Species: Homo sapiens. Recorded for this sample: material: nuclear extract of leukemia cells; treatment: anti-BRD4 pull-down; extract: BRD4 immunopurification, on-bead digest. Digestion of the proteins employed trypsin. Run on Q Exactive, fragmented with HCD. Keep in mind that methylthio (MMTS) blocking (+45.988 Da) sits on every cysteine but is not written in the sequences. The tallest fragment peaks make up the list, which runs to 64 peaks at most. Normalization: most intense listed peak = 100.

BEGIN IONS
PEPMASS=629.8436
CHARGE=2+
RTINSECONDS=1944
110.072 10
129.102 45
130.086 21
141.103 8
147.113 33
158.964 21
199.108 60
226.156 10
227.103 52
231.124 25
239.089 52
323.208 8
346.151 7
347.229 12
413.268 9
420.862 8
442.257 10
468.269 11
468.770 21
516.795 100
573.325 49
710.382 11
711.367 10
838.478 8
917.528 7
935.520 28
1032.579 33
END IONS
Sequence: PEPPKHPESIK, 99%
Formula: C57H91N15O17
Calculated monoisotopic mass: 1257.6717 Da
Protein: Bromodomain-containing protein 4 (BRD4, O60885)
Species: Homo sapiens
Marked peaks: imm(H) = 110.07 | y1-H2O+ = 129.10 | y1-NH3+ = 130.09 | y1+ = 147.11 | a2+ = 199.11 | int(PK) = 226.16 | b2+ = 227.10 | int(PPK) = 323.21 | y3+ = 347.23 | y8++ = 468.27 | y9++ = 516.80 | y5+ = 573.33 | y6+ = 710.38 | y7+ = 838.48 | y8-H2O+ = 917.53 | y9+ = 1032.58